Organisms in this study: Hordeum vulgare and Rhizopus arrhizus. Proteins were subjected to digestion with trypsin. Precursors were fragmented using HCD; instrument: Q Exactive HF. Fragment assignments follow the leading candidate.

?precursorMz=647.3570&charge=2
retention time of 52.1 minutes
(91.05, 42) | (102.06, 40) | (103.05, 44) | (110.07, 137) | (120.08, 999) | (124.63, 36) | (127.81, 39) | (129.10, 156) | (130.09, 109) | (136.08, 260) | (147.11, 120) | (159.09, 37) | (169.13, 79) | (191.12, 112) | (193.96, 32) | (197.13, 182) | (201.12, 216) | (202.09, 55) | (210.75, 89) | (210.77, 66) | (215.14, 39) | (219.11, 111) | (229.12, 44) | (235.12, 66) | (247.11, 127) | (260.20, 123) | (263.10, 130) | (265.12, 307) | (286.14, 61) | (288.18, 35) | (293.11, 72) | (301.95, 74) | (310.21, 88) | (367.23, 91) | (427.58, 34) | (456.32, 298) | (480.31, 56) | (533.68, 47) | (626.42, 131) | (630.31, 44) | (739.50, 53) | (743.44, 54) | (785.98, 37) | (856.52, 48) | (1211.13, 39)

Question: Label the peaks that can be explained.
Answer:
m/z 147.11: y1 +K
m/z 260.20: y2 +I
m/z 456.32: y4 +PV
m/z 626.42: y6 +GL
m/z 739.50: y7 +L
m/z 293.11: b2 +EY
m/z 129.10: y1-H2O
m/z 130.09: y1-NH3
m/z 102.06: a1
m/z 265.12: a2
m/z 169.13: internal PV-CO
m/z 197.13: internal PV
m/z 201.12: internal DL-CO
m/z 229.12: internal DL
m/z 263.10: internal FD
m/z 286.14: internal DLG
m/z 310.21: internal LPV
m/z 367.23: internal GLPV
m/z 120.08: imm. F
m/z 136.08: imm. Y

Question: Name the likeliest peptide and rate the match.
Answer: EYFDLGLPVIK (99%)

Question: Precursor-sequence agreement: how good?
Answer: Compared with the calculated m/z (647.3581), the error amounts to -1.7 ppm.

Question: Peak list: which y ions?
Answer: y1, y2, y4, y6 and y7.